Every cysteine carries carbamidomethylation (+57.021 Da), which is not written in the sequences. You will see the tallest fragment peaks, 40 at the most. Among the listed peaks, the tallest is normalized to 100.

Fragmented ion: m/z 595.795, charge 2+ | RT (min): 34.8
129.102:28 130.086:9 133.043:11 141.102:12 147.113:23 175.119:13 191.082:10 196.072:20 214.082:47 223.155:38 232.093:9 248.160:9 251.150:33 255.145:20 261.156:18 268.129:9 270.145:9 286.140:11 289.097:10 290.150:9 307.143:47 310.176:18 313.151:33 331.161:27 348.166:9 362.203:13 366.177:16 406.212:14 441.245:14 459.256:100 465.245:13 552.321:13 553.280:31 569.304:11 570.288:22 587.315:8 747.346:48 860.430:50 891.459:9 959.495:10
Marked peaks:
mz,ion
147.11,y1 +K
261.16,y3 +GG
362.20,y4 +T
459.26,y5 +P
587.32,y6 +Q
747.35,y7 +C
860.43,y8 +L
959.50,y9 +V
232.09,b2 +[Carbamyl]-ST
331.16,b3 +V
129.10,y1-H2O
130.09,y1-NH3
441.25,y5-H2O
569.30,y6-H2O
570.29,y6-NH3
214.08,b2-H2O
313.15,b3-H2O
289.10,internal CQ
133.04,immonium C(cam)
Candidate: [Carbamyl]-STVLCQPTGGK (0.99)
Modified residues: carbamylation on the N-terminus | Calculated mass: 1189.5761 Da | Precursor neutral mass: 1189.575 Da

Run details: Sample organism: Homo sapiens. A draft map of the human proteome built by deep proteomic profiling of 30 histologically normal human samples: 17 adult tissues, 7 fetal tissues and 6 purified primary blood cell types. Each sample was fractionated at protein level (SDS-PAGE gel) or peptide level (basic reversed-phase), and each fraction was analysed by high-resolution LC-MS/MS on two Orbitrap instruments. Recorded for this sample: clinical group: histologically normal; time: adult; material: monocytes; extract: basic reversed-phase peptide fractionation; method: basic reversed-phase fractionation, LTQ Orbitrap Elite; fraction: 22. Fragmentation mode: HCD.